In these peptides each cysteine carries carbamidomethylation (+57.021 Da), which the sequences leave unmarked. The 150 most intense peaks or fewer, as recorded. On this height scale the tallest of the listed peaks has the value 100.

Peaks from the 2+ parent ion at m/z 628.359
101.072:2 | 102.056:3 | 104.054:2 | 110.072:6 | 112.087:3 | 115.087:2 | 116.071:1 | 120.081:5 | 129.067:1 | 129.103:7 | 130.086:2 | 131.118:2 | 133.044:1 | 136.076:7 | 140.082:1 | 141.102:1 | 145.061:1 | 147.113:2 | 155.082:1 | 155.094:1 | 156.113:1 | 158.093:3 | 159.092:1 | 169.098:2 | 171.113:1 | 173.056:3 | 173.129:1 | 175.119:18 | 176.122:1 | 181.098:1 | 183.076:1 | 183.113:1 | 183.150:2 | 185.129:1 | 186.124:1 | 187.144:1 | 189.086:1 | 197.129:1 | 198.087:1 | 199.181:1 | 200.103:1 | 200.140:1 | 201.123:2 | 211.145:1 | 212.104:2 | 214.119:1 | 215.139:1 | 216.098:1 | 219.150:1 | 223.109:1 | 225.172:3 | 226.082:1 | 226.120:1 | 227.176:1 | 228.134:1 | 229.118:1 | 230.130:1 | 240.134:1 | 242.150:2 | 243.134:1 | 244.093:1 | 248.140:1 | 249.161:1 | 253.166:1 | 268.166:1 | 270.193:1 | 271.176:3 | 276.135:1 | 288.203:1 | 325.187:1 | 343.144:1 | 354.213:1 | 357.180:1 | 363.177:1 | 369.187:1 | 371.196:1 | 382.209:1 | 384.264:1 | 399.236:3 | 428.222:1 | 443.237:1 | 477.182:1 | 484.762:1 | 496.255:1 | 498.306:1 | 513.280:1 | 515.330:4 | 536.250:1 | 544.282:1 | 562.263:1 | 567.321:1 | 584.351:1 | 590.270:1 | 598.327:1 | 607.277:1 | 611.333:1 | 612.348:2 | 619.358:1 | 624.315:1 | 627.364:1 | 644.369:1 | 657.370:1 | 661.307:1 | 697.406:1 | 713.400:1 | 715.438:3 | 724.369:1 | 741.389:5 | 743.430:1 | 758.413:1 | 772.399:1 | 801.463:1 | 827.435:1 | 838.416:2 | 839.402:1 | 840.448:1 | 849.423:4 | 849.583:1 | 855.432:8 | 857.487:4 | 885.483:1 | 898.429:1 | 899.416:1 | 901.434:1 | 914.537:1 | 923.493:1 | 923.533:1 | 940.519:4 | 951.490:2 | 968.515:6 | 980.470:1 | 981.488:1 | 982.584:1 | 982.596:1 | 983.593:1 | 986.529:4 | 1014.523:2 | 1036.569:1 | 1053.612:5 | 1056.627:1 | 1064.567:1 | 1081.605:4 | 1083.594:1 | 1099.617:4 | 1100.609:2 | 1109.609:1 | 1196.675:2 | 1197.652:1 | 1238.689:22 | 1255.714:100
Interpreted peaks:
175.119: y1
288.203: y2
515.330: y4
644.369: y5
857.487: y7
986.529: y8
1099.617: y9
270.193: b2
399.236: b3
513.280: b4
612.348: b5
741.389: b6
371.196: b6++
855.432: b7
428.222: b7++
968.515: b8
484.762: b8++
1081.605: b9
158.093: y1-NH3
271.176: y2-NH3
384.264: y3-NH3
498.306: y4-NH3
253.166: b2-NH3
382.209: b3-NH3
496.255: b4-NH3
724.369: b6-NH3
838.416: b7-NH3
951.490: b8-NH3
1064.567: b9-NH3
584.351: a5
713.400: a6
827.435: a7
940.519: a8
1053.612: a9
619.358: parent-H2O++
1255.714: parent
357.180: internal LEN
102.056: Imm-E
112.087: Imm-R-NH3
176.122: y1 13C
Sequence: RLENVENLLR - 0.99
Mods: none
Cleavages seen: 9 of 9
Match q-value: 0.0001
Observed mass: 1254.703 Da
Order not fixed by the main ion series: none

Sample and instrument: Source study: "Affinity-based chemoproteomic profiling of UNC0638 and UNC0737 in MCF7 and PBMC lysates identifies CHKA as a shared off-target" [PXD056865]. Sample from Homo sapiens. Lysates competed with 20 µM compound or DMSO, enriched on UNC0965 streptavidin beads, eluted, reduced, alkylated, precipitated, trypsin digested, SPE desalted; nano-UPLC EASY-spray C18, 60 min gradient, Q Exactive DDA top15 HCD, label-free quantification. Experimental condition: strain: MCF7; material: whole cell lysate; extract: affinity pull-down on immobilised UNC0965 (biotinylated UNC0638). The digesting enzyme was trypsin. Spectrometer: Q Exactive. Fragment peaks have been charge-reduced to 1+ wherever their charge could be determined.